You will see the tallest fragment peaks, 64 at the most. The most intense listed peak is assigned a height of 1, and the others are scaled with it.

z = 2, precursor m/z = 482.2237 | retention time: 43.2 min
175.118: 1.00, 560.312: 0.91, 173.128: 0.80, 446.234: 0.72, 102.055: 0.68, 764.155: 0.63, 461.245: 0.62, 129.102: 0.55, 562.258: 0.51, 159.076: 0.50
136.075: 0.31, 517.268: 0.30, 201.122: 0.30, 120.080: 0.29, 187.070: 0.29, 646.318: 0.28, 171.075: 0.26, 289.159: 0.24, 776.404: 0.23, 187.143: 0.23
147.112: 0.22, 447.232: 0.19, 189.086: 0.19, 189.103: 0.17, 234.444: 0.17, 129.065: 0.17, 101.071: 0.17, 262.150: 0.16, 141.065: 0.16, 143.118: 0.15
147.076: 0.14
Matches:
* TSEEAPSSR (confident, 99%)
PTMs: none
Calculated monoisotopic mass: 962.4305 Da
Mass error: +2.4 ppm
Share of listed intensity explained: 31%
From protein: DNA translocase FtsK (ftsK, Q84I33)
Protein positions: 15-23
Organism: Vibrio cholerae
Stretches of unproven order: T1-S2, P6-S7
Fragment ions:
175.118: 1.00 y1, 560.312: 0.91 unknown, 173.128: 0.80 unknown, 446.234: 0.72 y4, 102.055: 0.68 E immonium, 764.155: 0.63 unknown, 461.245: 0.62 unknown, 129.102: 0.55 unknown, 562.258: 0.51 unknown, 159.076: 0.50 unknown
136.075: 0.31 unknown, 517.268: 0.30 y5, 201.122: 0.30 unknown, 120.080: 0.29 unknown, 187.070: 0.29 unknown, 646.318: 0.28 y6, 171.075: 0.26 b2-H2O, 289.159: 0.24 unknown, 776.404: 0.23 unknown, 187.143: 0.23 unknown
147.112: 0.22 unknown, 447.232: 0.19 unknown, 189.086: 0.19 b2, 189.103: 0.17 unknown, 234.444: 0.17 unknown, 129.065: 0.17 unknown, 101.071: 0.17 unknown, 262.150: 0.16 y2, 141.065: 0.16 unknown, 143.118: 0.15 unknown
147.076: 0.14 unknown

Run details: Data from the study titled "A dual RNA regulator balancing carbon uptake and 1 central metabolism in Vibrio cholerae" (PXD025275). The sample was obtained from Vibrio cholerae O1 biovar El Tor str. N16961. The sample: material: cell lysate immunoprecipitate; genotype: wild type with SPA-tagged vcdP over-expression plasmid; treatment: anti-FLAG pull-down; medium: LB; time: mid-log phase. Cleaved with trypsin. The instrument in this experiment was Q Exactive Plus; ions were fragmented by HCD.